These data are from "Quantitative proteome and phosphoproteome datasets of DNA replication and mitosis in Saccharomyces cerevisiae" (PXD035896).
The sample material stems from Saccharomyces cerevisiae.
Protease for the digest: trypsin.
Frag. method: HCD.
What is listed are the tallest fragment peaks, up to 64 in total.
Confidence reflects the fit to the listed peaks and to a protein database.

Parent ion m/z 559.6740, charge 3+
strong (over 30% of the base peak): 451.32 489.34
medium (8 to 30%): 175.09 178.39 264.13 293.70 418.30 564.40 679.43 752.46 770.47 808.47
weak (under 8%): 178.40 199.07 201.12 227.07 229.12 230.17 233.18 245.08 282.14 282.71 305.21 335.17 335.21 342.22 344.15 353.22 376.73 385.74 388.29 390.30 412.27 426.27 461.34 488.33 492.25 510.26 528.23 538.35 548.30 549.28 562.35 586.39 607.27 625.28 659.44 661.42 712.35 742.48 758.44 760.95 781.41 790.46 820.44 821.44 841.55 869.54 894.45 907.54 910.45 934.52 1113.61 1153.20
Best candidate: (+304.21)-IAPPSVEDLK(+304.21) (99%)
Molecular formula: C64[13C]14H131N13[15N]4O22
Theoretical neutral mass: 1676.0006 Da
Precursor error: -0.2 ppm
Bond coverage: 8 of 9
Protein match: Guanylate kinase (GUK1, P15454)
Position in protein: 121-130
Measured neutral mass: 1676.000 Da
Termini: one end was not made by the enzyme
Order not shown by the fragments: P4-S5
Matched peaks:
201.12: int. VE-28
227.07: int. ED-18
229.12: int. VE
245.08: int. ED
264.13: int. PPS-18
282.14: int. PPS
282.71: y2(2+)
305.21: tag ion
344.15: int. VED
390.30: a1
418.30: b1
451.32: y1
461.34: a2
489.34: b2
510.26: int. PPSVE
528.23: int. PSVED
564.40: y2
586.39: b3
625.28: int. PPSVED
661.42: y3-18
679.43: y3
742.48: a5
752.46: b5-18
770.47: b5
790.46: y4-18
808.47: y4
841.55: a6
869.54: b6
907.54: y5
1113.61: b8